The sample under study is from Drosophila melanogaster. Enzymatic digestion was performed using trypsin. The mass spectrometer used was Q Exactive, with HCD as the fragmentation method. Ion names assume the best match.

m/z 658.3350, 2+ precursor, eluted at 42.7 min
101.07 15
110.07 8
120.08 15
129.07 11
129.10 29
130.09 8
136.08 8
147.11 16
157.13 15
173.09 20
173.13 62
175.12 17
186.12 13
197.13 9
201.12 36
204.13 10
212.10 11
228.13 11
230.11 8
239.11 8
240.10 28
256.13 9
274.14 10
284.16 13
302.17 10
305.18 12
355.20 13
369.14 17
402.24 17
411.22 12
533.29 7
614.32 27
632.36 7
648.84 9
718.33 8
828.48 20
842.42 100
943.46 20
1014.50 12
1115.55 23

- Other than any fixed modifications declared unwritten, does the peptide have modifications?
  No reportable modification.

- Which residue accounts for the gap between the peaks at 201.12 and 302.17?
  Gap 101.05: threonine (T), residue mass 101.05.

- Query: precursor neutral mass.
  Computed: 1314.655 Da. Method: (m/z − 1.00728) × 2.

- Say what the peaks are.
  y_1 +R (175.12); y_3 +NL (402.24); y_5 +PD (614.32); y_7 +PM (842.42); y_8 +T (943.46); y_9 +A (1014.50); y_10 +T (1115.55); b_2 +TV (201.12); b_3 +T (302.17); b_3-H2O (284.16); b_4-H2O (355.20); a_2 (173.13); internal-TA (173.09); internal-NL (228.13); internal-TAT-H2O (256.13); internal-TAT (274.14)

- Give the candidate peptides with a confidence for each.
  TVTATPMPDNLR
Chance of being right: 99%
Other possibilities: -